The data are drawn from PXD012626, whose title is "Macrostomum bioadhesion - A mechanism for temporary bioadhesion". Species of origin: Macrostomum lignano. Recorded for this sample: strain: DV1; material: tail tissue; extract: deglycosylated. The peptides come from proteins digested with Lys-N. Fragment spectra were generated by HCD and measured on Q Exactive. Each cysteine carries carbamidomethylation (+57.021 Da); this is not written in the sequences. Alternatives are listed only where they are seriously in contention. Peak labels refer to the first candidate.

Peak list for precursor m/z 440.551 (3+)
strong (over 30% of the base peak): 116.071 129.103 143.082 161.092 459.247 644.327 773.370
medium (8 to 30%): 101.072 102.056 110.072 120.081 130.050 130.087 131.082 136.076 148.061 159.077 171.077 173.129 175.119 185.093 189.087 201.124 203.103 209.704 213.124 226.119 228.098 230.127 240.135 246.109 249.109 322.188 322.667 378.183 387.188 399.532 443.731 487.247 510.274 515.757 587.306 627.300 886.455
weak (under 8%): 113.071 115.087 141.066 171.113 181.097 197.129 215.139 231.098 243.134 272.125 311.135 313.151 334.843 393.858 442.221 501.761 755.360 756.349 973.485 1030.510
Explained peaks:
175.119,y1 +R
322.188,y2 +F
459.247,y3 +H
230.127,y3^2+
587.306,y4 +Q
644.327,y5 +G
322.667,y5^2+
773.370,y6 +E
387.188,y6^2+
886.455,y7 +L
443.731,y7^2+
973.485,y8 +S
487.247,y8^2+
1030.510,y9 +G
515.757,y9^2+
189.087,b2 +ST
442.221,y3-17
627.300,y5-17
755.360,y6-18
756.349,y6-17
378.183,y6-18^2+
171.077,b2-18
272.125,b3-18
161.092,a2
131.082,int. TG-28
141.066,int. TG-18
159.077,int. TG
173.129,int. SL-28
185.093,int. TT-18
201.124,int. SL
203.103,int. TT
215.139,int. LE-28
228.098,int. TGS-18
243.134,int. LE
246.109,int. TGS
101.072,imm. Q
102.056,imm. E
110.072,imm. H
120.081,imm. F
Candidates, best first:
- STTGSLEGQHFR, 0.99
Modifications: none
Theoretical neutral mass: 1318.6266 Da
Share of listed intensity explained: 61%
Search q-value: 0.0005
Neutral mass: 1318.631 Da
Order taken from the database: S1-T2